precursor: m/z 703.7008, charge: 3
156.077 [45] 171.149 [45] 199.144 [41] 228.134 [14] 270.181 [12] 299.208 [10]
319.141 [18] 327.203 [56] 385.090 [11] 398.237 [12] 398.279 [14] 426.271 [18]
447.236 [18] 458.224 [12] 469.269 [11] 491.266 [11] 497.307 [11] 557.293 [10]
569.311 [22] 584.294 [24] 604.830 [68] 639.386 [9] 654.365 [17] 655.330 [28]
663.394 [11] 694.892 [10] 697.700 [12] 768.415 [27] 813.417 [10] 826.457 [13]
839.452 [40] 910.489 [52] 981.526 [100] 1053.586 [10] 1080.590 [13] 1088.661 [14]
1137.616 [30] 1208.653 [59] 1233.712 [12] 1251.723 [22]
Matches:
- QELINDSTNKDHLNQVIK - uncertain, 60%
Neutral mass: 2108.081 Da
Peak identities:
156.077 [45](n/a) 171.149 [45](n/a) 199.144 [41](n/a) 228.134 [14](n/a) 270.181 [12](n/a) 299.208 [10](n/a)
319.141 [18](n/a) 327.203 [56](n/a) 385.090 [11](n/a) 398.237 [12](n/a) 398.279 [14](n/a) 426.271 [18](n/a)
447.236 [18](n/a) 458.224 [12](n/a) 469.269 [11](n/a) 491.266 [11](n/a) 497.307 [11](n/a) 557.293 [10](n/a)
569.311 [22](n/a) 584.294 [24](n/a) 604.830 [68](y10(2+)) 639.386 [9](n/a) 654.365 [17](n/a) 655.330 [28](n/a)
663.394 [11](n/a) 694.892 [10](n/a) 697.700 [12](precursor-18(3+)) 768.415 [27](n/a) 813.417 [10](y14(2+)) 826.457 [13](n/a)
839.452 [40](n/a) 910.489 [52](n/a) 981.526 [100](n/a) 1053.586 [10](n/a) 1080.590 [13](n/a) 1088.661 [14](n/a)
1137.616 [30](n/a) 1208.653 [59](y10) 1233.712 [12](n/a) 1251.723 [22](n/a)

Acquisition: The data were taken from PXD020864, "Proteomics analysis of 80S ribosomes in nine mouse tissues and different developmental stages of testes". Taxonomy: Mus musculus. Experimental condition: material: testis; time: adult; extract: 80S ribosome (monosome) proteins. Peptides were produced with trypsin as the protease. The spectra come from Orbitrap Fusion Lumos, and fragmentation was by HCD.